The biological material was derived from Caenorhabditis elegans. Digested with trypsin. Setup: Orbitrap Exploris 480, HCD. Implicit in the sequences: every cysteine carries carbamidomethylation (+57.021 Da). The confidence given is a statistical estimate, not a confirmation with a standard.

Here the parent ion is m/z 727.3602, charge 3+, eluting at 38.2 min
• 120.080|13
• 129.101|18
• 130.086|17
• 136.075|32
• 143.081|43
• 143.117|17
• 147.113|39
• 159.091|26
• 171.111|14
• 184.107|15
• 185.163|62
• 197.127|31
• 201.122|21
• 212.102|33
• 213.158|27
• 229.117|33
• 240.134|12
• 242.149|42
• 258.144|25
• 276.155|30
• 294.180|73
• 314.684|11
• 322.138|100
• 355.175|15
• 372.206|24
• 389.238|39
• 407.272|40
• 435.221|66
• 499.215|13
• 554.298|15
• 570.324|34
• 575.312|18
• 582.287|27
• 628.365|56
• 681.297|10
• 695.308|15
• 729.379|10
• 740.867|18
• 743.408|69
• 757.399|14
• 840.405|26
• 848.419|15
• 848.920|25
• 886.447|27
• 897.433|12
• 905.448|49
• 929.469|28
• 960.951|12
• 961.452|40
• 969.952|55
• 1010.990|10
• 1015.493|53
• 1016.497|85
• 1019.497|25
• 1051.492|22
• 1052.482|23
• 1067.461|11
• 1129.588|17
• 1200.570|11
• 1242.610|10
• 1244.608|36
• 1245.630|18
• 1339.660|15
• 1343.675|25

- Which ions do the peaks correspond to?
  147.113 is y1 +K, 276.155 is y2 +E, 389.238 is y3 +I, 575.312 is y4 +W, 743.408 is y6 +PA, 372.206 is y6++, 929.469 is y8 +GE, 1016.497 is y9 +S, 1129.588 is y10 +I, 1244.608 is y11 +D, 1343.675 is y12 +V, 740.867 is y13++ +H, 848.419 is y16++ +GAS, 905.448 is y17++ +N, 969.952 is y18++ +E, 1019.497 is y19++ +V, 143.081 is b2 +AA, 242.149 is b3 +V, 1051.492 is b11, 129.101 is y1-H2O, 130.086 is y1-NH3, 258.144 is y2-H2O, 960.951 is y18-H2O++, 961.452 is y18-NH3++, 1010.990 is y19-NH3++, 143.117 is int. AV-CO, 171.111 is int. AV, 201.122 is int. IS, 229.117 is int. VE, 355.175 is int. PAW, 159.091 is Imm-W, 848.920 is y16++ M+1

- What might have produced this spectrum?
  #1 AAVENGASHVDISGEPAWIEK (confidence 0.99)

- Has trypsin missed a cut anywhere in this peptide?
  The peptide contains none.

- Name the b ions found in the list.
  b2, b3 and b11.